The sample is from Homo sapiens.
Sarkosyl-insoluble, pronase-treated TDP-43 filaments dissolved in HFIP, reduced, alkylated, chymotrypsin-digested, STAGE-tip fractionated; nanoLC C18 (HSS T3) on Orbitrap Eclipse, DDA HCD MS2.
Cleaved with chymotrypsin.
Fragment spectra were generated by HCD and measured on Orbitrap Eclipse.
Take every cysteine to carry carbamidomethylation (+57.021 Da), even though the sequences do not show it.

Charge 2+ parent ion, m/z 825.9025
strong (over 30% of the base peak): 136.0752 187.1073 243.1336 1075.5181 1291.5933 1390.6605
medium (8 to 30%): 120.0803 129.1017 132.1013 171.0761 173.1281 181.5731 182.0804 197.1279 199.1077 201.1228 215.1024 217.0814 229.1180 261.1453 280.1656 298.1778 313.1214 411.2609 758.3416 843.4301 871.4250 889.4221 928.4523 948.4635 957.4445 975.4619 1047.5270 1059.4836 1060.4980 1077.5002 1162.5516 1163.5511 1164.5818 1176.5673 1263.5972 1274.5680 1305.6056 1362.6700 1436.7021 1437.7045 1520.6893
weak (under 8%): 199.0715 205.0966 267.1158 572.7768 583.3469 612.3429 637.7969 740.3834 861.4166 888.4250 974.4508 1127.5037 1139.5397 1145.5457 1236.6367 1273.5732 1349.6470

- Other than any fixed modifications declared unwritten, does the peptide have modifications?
  No, none.

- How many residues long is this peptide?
  The peptide has 15 residues.

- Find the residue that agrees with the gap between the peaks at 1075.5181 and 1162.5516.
  Observed difference: 87.0335. Matching residue: serine (S). Residue mass: 87.0320.

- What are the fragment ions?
  y1+ at 132.1013, y2+ at 261.1453, y10+ at 1164.5818, y13+ at 1436.7021, b2+ at 215.1024, b7+ at 758.3416, b8+ at 871.4250, b9+ at 928.4523, b10+ at 1075.5181, b11+ at 1162.5516, b12+ at 1291.5933, b13+ at 1390.6605, y2-H2O+ at 243.1336, b11-H2O++ at 572.7768, b12-H2O+ at 1273.5732, b12-NH3+ at 1274.5680, a2+ at 187.1073, a8+ at 843.4301, a10+ at 1047.5270, a12+ at 1263.5972, a13+ at 1362.6700, int. SE-H2O at 199.0715, int. EV-CO at 201.1228, int. GF at 205.0966, int. SE at 217.0814, int. EV at 229.1180, Imm-F at 120.0803, b11+ 13C at 1163.5511, y13+ 13C at 1437.7045

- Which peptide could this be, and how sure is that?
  {"DVSNADRLGFSEVEL": "99%"}